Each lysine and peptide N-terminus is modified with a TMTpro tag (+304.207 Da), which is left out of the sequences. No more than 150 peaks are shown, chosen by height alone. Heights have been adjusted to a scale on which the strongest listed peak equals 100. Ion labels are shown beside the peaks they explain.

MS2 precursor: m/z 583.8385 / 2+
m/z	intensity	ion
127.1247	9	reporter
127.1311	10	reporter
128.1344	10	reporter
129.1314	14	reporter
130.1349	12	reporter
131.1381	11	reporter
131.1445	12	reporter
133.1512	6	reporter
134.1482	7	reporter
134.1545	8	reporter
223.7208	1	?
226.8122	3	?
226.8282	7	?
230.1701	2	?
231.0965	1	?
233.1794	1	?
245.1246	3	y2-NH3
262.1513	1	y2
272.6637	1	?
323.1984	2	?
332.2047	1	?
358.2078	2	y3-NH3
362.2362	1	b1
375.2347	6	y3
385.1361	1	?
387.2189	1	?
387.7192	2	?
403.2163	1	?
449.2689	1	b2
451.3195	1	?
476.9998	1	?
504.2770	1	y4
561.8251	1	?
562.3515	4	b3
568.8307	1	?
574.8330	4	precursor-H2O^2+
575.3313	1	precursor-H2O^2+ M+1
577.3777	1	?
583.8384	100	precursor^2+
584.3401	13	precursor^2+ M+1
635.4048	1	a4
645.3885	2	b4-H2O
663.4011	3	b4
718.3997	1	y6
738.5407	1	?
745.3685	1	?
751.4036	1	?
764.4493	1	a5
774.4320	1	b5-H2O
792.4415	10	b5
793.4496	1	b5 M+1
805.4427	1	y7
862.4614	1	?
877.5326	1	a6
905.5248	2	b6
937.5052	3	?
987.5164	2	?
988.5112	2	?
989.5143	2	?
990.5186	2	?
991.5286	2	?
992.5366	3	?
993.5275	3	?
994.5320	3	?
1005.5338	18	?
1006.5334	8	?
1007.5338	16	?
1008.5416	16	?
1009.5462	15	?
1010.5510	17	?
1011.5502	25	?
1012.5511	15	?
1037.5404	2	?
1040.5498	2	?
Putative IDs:
1. GSLTELSR, probability 0.99
Theoretical neutral mass: 1165.6627 Da
Precursor mass error: -0.3 ppm
Backbone bonds with an ion: 6 of 7
Organism: Bdellovibrio bacteriovorus
Observed mass: 1165.662 Da

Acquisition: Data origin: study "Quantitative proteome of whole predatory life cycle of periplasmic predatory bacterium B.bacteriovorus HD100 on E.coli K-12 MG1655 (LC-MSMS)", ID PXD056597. The sample was taken from Bdellovibrio bacteriovorus HD100. The peptides result from digestion with trypsin. Instrument of acquisition: Orbitrap Fusion Lumos.